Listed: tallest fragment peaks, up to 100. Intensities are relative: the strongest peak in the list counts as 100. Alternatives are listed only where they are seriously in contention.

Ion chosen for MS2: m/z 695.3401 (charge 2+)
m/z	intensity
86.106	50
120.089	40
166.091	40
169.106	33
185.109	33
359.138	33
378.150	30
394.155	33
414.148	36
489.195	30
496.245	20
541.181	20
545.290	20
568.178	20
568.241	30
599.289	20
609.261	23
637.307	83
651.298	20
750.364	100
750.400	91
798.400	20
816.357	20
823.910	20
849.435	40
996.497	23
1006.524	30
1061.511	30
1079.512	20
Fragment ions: y8+ (750.400), y7+ (637.307), y9+ (849.435), b3+ (394.155), y10+ (996.497)
Candidate: VM[Oxidation]M[Oxidation]FVLGGGFGSR
How sure: 90%
Next best: none in contention
Mods: oxidation on M2 and oxidation on M3; Molecular formula: C61H96N16O17S2; Error: +5.4 ppm; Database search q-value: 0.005; Source protein: Non-peptidase homolog YmxG (ymxG, O25371); Taxon: Helicobacter pylori; Order not fixed by the main ion series: V1-M3, G7-R13

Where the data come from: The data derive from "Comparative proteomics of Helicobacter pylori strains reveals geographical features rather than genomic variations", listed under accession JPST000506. Experimental condition: organism: Helicobacter pylori. The enzyme used for digestion was trypsin.